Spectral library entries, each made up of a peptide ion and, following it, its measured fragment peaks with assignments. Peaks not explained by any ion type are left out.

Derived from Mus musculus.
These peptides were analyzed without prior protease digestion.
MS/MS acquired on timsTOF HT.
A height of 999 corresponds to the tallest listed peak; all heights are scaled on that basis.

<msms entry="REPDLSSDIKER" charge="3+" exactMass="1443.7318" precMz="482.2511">
<mz_array>304.162 415.232 432.257 476.247 498.232 545.335 611.317 698.347 747.401 834.425 900.419</mz_array>
<intensity_array>111 91 496 139 999 325 550 388 534 263 107</intensity_array>
<assignment>"y2" "y3-NH3" "y3" "p-H2O+++" "b4" "y4" "b5" "b6" "y6" "y7" "b8"</assignment>
</msms>
Posterior probability: 0.99

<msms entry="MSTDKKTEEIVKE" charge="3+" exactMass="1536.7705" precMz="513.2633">
<mz_array>276.155 488.275 507.592 525.748 552.317 609.829 660.352 694.862 703.868</mz_array>
<intensity_array>269 270 286 170 350 657 999 178 237</intensity_array>
<assignment>"y2" "y8++" "p-NH3+++" "b9++" "y9++" "y10++" "y11++" "y12-H2O++" "y12++"</assignment>
</msms>
Posterior probability: 0.99